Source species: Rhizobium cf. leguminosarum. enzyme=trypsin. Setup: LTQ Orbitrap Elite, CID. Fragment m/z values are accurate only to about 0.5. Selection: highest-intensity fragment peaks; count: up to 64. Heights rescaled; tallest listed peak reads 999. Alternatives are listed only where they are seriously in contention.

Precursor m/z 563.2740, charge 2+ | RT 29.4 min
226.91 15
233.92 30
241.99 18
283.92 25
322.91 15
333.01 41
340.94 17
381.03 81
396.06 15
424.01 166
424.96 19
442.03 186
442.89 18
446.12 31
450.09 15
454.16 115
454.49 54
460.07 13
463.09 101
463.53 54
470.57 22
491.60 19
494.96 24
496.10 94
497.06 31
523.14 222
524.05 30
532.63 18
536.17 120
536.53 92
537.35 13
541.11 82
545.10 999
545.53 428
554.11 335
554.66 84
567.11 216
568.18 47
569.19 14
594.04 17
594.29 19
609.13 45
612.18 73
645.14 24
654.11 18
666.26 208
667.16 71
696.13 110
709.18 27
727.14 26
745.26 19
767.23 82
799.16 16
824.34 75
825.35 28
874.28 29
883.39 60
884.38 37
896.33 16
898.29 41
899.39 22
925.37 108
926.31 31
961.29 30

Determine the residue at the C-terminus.
K, that is, lysine.

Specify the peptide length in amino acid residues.
Residues: 11.

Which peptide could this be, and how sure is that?
  EATGTVADFSK	0.99

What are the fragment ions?
233.92 -> y2, 381.03 -> y3, 496.10 -> y4, 567.11 -> y5, 666.26 -> y6, 767.23 -> y7, 824.34 -> y8, 925.37 -> y9, 463.09 -> y9^2+, 460.07 -> b5, 745.26 -> b8, 454.16 -> y9-H2O^2+, 442.03 -> b5-H2O, 541.11 -> b6-H2O, 612.18 -> b7-H2O, 727.14 -> b8-H2O, 874.28 -> b9-H2O, 961.29 -> b10-H2O, 554.11 -> precursor-H2O^2+, 442.89 -> b5-H2O M+1, 497.06 -> y4 M+1, 568.18 -> y5 M+1, 667.16 -> y6 M+1, 825.35 -> y8 M+1, 926.31 -> y9 M+1

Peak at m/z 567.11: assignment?
m/z 567.11 is identified as y5, representing the last 5 residues (ADFSK), charge 1+.

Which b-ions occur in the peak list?
b5 and b8.